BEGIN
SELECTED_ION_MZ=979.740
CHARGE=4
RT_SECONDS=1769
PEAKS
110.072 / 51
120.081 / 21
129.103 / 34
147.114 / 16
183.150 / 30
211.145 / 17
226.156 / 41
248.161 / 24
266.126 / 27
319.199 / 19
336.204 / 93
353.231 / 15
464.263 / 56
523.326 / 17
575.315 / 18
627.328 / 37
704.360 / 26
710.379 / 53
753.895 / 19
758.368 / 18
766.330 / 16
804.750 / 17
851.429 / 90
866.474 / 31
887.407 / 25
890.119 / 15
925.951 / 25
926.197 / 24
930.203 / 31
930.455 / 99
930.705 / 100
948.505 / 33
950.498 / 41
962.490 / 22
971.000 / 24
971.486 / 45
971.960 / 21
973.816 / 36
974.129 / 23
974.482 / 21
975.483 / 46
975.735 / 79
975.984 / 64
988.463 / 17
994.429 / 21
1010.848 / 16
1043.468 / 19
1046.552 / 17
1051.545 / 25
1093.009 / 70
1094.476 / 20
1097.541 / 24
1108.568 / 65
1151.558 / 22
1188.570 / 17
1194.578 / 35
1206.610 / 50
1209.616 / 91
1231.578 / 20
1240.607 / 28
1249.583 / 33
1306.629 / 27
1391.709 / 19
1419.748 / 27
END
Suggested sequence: VVHQYMETFNGPTPSHMEVPKSPITGTVFENAAATK [0.99]
Modified residues: none
Calculated mass: 3914.8971 Da
Cleavages seen: 23 of 35
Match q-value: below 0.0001
Neutral mass: 3914.931 Da
Residues whose order the peaks leave open: F9-N10, G11-T13, P14-E18, P20-K21, P23-I24, N31-A33
Fragment annotation: 147.114: y1 | 248.161: y2 | 319.199: y3 | 575.315: y6 | 704.360: y7 | 851.429: y8 | 950.498: y9 | 1051.545: y10 | 1108.568: y11 | 1209.616: y12 | 1419.748: y14 | 710.379: y14++ | 753.895: y15++ | 866.474: y17++ | 1206.610: y23++ | 804.750: y23+++ | 1151.558: y32+++ | 930.203: y34++++ | 336.204: b3 | 464.263: b4 | 627.328: b5 | 758.368: b6 | 887.407: b7 | 988.463: b8 | 1249.583: b10 | 1043.468: b18++ | 1093.009: b19++ | 129.103: y1-H2O | 975.483: prec-NH3++++ | 183.150: int(PI-CO) | 211.145: int(PI) | 226.156: int(PK) | 266.126: int(HQ) | 523.326: int(PKSPI) | 110.072: imm(H) | 120.081: imm(F) | 930.455: y34++++ M+1 | 930.705: y34++++ M+2 | 975.735: prec-NH3++++ M+1 | 975.984: prec-NH3++++ M+2

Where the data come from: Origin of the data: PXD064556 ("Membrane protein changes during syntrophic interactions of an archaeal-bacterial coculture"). Organisms in this study: Nitratidesulfovibrio vulgaris str. Hildenborough and Methanococcus maripaludis S2. Sample conditions: material: whole cells; medium: CCMA medium, anaerobic, 37 °C; time: stationary phase. Digest: trypsin. The measurements used Orbitrap Exploris 480 as the mass spectrometer and HCD for fragmentation.